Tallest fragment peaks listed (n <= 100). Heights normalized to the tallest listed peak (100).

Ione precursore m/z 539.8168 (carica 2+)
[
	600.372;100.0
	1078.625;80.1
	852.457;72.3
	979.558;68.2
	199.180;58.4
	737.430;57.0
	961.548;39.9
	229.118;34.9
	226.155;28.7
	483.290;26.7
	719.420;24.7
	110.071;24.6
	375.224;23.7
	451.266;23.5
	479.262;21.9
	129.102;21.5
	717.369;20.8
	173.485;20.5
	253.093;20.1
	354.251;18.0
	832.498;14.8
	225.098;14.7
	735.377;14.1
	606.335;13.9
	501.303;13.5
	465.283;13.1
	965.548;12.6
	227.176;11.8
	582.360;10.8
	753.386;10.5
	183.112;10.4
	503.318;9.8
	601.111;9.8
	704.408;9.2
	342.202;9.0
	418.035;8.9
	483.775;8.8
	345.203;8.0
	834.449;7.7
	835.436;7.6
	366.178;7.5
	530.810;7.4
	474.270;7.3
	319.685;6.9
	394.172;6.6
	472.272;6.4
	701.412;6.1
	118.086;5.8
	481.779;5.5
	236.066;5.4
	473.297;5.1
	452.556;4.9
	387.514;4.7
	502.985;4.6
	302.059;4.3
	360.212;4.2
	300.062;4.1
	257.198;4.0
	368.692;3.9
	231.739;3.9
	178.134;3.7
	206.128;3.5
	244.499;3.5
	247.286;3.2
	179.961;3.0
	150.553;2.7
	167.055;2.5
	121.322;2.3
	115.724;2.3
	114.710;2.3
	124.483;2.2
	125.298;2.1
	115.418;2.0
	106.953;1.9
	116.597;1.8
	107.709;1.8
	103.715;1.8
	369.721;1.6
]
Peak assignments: y1 +V at 118.086; y3 +KE at 375.224; y4 +K at 503.318; y5 +P at 600.372; y6 +H at 737.430; y7 +D at 852.457; y8 +L at 965.548; b2 +LL at 227.176; b3 +D at 342.202; b4 +H at 479.262; b6 +PK at 704.408; b7 +K at 832.498; b8 +E at 961.548; y2-H2O at 229.118; y5-H2O at 582.360; y6-H2O at 719.420; y6-H2O++ at 360.212; y7-H2O at 834.449; y7-NH3 at 835.436; y8-H2O++ at 474.270; b8-H2O++ at 472.272; a2 at 199.180; a4 at 451.266; precursor-H2O++ at 530.810; precursor at 1078.625; internal-DH-CO at 225.098; internal-PK at 226.155; internal-DH at 253.093; internal-KK at 257.198; internal-PKK at 354.251; internal-LDH at 366.178; internal-PKKE at 483.290; H immonium at 110.071
Assignment: LLDHPKKEV
Confidence: almost certain, 99%
PTMs: none; Monoisotopic mass: 1077.6182 Da; Error: +0.7 ppm; Explained intensity: 70%; Bond coverage: 8 of 8; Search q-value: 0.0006; Taxon: Homo sapiens

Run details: The sample was prepared from Homo sapiens. The sample: run type: fraction series; strain: SK-N-MC expressing HLA-A*02:01; material: cells; health: Ewing sarcoma; treatment: untreated; extract: HLA class I peptides (bb7.2 immunoprecipitation); fraction: 10. The peptides went into the measurement without being digested by a protease. Spectra were acquired on Orbitrap Fusion.